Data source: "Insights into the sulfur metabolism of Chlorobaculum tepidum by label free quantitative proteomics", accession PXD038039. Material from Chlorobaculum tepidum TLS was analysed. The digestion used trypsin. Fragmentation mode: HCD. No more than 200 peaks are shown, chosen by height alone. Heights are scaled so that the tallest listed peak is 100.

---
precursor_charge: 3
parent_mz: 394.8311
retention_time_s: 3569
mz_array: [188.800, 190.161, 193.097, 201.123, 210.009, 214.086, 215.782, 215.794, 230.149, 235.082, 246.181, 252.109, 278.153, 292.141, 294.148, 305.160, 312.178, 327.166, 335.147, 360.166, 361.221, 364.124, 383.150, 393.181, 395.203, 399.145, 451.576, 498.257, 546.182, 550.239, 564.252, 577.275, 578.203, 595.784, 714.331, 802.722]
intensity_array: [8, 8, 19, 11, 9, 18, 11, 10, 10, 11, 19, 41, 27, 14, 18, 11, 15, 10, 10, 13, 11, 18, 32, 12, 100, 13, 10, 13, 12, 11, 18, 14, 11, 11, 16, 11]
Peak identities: 235.082 b2-NH3, 252.109 b2, 278.153 y2, 335.147 b3-CH4SO, 393.181 y3, 399.145 b3, 546.182 b4
Candidate: NHM[Oxidation]M[Oxidation]MIDMK
Assignment confidence: low, 60%
Next best: NHMM[Oxidation]M[Oxidation]IDMK (very low, 20%); NHM[Oxidation]MM[Oxidation]IDMK (very low, 15%)
Species: Chlorobaculum tepidum